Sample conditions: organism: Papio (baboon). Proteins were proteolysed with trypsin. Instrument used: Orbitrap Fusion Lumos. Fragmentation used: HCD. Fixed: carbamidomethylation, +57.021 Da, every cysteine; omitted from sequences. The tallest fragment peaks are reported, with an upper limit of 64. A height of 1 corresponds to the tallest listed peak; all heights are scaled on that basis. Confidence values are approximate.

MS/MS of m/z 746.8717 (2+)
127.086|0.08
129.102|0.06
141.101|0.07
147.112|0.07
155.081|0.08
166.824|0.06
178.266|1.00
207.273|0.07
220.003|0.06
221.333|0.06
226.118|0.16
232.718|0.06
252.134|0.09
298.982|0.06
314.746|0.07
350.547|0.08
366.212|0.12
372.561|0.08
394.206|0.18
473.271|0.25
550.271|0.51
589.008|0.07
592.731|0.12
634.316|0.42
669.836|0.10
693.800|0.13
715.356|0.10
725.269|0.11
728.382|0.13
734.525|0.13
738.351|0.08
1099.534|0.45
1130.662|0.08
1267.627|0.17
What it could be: {"GPAPAPQQGSEPQTK": "good, 90%"}
Bond coverage: 5 of 14; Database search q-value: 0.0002; Source protein: Rab-like protein 6 (RABL6, A0A096NRR1); Location: 484-498; Residues the ladder does not order: G1-P2, P4-A5, P6-E11, P12-T14
Peak labels: 127.086 -> a2, 129.102 -> y1-H2O, 147.112 -> y1, 155.081 -> b2, 226.118 -> b3, 366.212 -> a5, 394.206 -> b5, 473.271 -> y4, 550.271 -> y10^2+, 634.316 -> y12^2+, 669.836 -> y13^2+, 738.351 -> p-NH3^2+, 1099.534 -> y10, 1267.627 -> y12